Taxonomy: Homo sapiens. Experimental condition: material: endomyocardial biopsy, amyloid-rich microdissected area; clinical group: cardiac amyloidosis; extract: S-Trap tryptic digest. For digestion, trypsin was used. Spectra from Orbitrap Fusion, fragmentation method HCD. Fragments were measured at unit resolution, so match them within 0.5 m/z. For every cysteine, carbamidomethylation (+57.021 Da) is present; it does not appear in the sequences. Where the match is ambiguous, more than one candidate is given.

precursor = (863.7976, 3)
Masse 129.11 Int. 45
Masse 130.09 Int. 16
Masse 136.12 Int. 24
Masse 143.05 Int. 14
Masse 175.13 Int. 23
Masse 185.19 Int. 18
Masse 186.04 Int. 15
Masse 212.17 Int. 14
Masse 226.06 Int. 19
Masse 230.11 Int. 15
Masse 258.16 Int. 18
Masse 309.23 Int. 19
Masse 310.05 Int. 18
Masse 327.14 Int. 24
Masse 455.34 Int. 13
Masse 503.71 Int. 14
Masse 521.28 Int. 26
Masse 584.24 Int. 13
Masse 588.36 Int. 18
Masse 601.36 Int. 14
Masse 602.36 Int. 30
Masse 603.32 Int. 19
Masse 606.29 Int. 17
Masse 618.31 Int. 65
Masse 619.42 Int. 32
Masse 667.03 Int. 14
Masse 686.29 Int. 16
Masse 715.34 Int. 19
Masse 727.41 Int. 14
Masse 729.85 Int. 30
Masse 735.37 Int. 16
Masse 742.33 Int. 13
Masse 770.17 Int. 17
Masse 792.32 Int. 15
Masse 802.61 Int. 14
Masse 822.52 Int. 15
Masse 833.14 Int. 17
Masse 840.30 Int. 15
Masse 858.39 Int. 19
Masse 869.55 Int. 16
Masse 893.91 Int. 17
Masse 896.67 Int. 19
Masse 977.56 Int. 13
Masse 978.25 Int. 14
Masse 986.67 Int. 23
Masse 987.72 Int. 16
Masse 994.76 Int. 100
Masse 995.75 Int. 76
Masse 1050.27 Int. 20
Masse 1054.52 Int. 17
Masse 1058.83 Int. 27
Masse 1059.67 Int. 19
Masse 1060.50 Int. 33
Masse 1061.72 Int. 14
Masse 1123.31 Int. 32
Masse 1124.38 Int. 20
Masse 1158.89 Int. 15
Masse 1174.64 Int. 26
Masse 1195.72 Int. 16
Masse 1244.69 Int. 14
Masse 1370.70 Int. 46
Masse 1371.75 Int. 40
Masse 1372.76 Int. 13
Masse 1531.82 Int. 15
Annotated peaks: 521.28 y4; 618.31 y5; 1531.82 y13; 896.67 y15^2; 994.76 y17^2; 1123.31 y19^2; 143.05 b2; 602.36 b6; 986.67 b18^2; 129.11 y1-18; 601.36 y5-17; 226.06 b3-18; 327.14 b4-18; 455.34 b5-18; 584.24 b6-18; 977.56 b18-18^2; 840.30 y22^3 or b16^2; 136.12 imm Y; 619.42 y5 isotope
Possible peptides:
* AATTKEPVFIPRPGITYEPPNYK: high, 99%
Molecular formula: C121H185N29O34 | Calculated mass: 2588.3639 Da | Precursor mass error: +2.7 ppm | Share of listed intensity explained: 37% | Cleavages seen: 7 of 22 | Protein match: Myosin-binding protein C, cardiac-type (MYBPC3, Q14896) | Residues: 1151-1173 | Observed mass: 2588.371 Da